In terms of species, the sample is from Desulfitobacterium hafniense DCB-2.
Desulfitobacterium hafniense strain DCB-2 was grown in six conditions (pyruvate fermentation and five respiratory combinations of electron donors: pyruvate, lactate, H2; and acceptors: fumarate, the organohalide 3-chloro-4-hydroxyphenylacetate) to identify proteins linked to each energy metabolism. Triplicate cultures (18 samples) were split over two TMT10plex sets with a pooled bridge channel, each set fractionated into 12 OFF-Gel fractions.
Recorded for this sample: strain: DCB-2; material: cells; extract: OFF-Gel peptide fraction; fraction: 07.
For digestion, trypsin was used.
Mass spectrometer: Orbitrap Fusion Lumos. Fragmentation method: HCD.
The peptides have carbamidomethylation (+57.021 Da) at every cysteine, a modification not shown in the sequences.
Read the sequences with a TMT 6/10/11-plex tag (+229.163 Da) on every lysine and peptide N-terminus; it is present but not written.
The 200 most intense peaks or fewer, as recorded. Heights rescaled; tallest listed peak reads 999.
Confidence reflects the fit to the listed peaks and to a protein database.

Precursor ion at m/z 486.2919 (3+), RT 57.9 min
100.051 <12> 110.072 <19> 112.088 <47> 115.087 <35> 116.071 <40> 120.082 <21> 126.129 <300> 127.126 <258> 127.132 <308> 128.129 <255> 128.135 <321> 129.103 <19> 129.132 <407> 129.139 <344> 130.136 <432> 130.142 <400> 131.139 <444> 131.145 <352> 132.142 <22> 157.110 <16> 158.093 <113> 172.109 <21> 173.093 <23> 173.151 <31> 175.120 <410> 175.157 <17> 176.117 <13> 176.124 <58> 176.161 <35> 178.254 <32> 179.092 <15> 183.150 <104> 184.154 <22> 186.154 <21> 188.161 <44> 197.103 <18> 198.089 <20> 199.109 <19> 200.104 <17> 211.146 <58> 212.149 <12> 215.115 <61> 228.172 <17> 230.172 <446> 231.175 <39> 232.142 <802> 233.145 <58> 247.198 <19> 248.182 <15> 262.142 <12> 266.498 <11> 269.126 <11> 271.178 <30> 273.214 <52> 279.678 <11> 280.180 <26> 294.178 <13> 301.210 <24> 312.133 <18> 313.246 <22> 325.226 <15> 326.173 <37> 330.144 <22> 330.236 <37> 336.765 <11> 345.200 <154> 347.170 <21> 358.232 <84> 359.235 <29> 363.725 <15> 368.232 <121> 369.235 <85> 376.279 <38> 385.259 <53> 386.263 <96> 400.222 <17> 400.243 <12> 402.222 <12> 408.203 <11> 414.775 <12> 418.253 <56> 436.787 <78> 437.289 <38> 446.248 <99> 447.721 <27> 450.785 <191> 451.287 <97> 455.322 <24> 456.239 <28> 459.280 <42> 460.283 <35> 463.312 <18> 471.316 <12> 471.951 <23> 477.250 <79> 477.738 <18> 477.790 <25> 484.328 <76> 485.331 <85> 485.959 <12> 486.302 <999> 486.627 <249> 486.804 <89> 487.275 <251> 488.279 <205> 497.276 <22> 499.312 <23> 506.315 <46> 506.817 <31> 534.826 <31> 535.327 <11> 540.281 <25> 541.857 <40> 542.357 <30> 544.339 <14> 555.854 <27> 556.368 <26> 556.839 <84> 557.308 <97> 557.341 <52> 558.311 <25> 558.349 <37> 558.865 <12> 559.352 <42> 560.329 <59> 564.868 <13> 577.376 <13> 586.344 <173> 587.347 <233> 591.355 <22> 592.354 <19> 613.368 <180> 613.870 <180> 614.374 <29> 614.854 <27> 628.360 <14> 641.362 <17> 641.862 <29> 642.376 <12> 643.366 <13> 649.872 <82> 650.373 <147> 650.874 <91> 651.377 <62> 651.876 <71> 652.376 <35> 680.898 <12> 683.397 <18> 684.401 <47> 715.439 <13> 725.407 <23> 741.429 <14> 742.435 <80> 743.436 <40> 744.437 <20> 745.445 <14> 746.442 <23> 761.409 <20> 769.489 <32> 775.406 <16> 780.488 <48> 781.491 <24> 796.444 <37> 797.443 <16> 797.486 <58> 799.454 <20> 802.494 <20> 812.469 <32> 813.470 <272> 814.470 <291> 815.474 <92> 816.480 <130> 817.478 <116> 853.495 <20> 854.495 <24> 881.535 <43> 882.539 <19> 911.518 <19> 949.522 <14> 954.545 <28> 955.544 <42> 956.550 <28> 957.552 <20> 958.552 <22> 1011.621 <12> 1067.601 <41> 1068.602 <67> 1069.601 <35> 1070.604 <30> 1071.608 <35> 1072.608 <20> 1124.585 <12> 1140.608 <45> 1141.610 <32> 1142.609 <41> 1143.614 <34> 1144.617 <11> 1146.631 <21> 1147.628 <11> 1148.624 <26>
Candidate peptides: {"DTPKPLDGR": 0.99}
Modifications: only the fixed ones
Formula: C58[13C]8H111N15[15N]2O19
Precursor error: +6.0 ppm
Matched intensity: 50%
Cleavages seen: 7 of 8
Protein: DNA-binding protein (Dhaf_3956, B8FSI1)
Position in protein: 44-52
Protein's organism: Desulfitobacterium hafniense
Fragment annotation:
mz,ion
112.088,immonium R-NH3
126.129,reporter
127.126,reporter
127.132,reporter
128.129,reporter
128.135,reporter
129.132,reporter
129.139,reporter
130.136,reporter
130.142,reporter
131.139,reporter
131.145,reporter
132.142,reporter isotope
157.110,y1-H2O
158.093,y1-NH3
175.120,y1
176.124,y1 isotope
215.115,y2-NH3
230.172,intact tag
231.175,intact tag isotope
232.142,y2
233.145,y2 isotope
326.173,int. PLD
330.144,y3-NH3
345.200,b1
347.170,y3
418.253,a2
446.248,b2
450.785,b4++
451.287,b4++ isotope
499.312,b5++
506.315,y7++
506.817,y7++ isotope
540.281,y5-NH3
555.854,b6++
556.368,int. TPK
556.839,y8++
557.308,y5
557.341,y8++ isotope
558.311,y5 isotope
613.368,b7++
613.870,b7++ isotope
614.374,b7++ 2nd isotope
780.488,int. PKPLD
781.491,int. PKPLD isotope
1011.621,y7